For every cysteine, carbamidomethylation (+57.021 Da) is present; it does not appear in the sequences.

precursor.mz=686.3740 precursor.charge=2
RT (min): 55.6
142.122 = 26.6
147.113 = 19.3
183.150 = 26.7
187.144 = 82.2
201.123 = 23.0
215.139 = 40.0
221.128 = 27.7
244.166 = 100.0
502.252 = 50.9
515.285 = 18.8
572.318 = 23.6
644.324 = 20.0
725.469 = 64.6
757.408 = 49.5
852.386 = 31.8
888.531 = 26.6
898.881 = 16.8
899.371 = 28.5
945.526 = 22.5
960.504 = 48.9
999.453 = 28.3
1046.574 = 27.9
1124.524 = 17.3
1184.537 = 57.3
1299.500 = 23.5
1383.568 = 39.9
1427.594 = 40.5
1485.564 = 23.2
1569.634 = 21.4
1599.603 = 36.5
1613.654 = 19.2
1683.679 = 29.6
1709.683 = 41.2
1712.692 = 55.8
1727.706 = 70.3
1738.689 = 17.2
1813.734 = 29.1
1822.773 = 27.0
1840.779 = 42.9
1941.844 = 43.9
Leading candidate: DIPTGDGIITIEK - 0.90
Chemical formula: C60H102N14O22; Theoretical neutral mass: 1370.7293 Da; Intensity explained: 9%; Backbone bonds with an ion: 4 of 12; Order not shown by the fragments: D1-I2, G5-E12
What each peak is: 147.113 is y1, 201.123 is a2, 515.285 is y10-17(2+), 572.318 is y11(2+), 945.526 is y9, 1046.574 is y10
Another precursor seems to contribute: TLAAHNEDFNAIIEGVDPK (3+, m/z 685.35): 215.139 is b2, 244.166 is y2, 644.324 is y6, 757.408 is y7, 852.386 is b8, 999.453 is b9, 1184.537 is b11

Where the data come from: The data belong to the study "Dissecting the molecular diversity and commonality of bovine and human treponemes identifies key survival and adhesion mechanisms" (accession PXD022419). Experimental condition: organism: Treponema phagedenis; material: cell pellet. The proteins were cleaved with trypsin. The mass spectrometer used for acquisition was Q Exactive.